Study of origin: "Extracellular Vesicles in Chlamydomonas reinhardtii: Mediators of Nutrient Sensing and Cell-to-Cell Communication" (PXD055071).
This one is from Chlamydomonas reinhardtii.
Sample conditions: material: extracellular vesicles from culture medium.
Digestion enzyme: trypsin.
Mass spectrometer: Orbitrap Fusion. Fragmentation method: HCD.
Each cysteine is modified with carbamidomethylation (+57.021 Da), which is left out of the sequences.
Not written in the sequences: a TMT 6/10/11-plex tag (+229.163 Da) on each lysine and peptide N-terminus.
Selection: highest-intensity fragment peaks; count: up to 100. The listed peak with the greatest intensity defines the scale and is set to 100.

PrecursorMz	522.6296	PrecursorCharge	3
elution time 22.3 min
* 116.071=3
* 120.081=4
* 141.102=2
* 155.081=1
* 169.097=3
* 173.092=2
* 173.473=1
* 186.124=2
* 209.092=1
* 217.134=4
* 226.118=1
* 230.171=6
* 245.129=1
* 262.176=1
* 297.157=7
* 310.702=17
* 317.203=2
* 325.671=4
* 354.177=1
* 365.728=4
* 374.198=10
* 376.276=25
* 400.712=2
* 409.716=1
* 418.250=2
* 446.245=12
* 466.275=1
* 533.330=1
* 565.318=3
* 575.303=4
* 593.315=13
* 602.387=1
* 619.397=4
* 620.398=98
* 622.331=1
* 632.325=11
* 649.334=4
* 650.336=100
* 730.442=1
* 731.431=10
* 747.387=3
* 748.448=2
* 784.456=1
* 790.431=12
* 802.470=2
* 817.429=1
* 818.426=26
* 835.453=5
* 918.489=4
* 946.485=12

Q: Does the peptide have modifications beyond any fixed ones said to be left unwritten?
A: No, nothing to report.

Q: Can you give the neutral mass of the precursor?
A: 1564.867 Da, calculated as (m/z − 1.00728) × 3.

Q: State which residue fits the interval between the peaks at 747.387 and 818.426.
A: Gap 71.039: alanine (A), residue mass 71.037.

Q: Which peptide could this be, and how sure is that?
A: SEFGPAQPFK (near certain, 99%)

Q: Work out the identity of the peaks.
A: F immonium (120.081); int PA-CO (141.102); int GP (155.081); int PA (169.097); int PF-CO (217.134); int QP (226.118); whole tag (230.171); int PF (245.129); y2 2+ (262.176); int PAQ (297.157); y3 2+ (310.702); b1 (317.203); int GPAQ (354.177); y1 (376.276); a2 (418.250); b2 (446.245); a3 (565.318); b3-H2O (575.303); b3 (593.315); y3-H2O (602.387); y3 (620.398); b4-H2O (632.325); b4 (650.336); y4-H2O (730.442); y4-NH3 (731.431); b5 (747.387); a6 (790.431); y5-NH3 (802.470); b6 (818.426); a7 (918.489); b7 (946.485)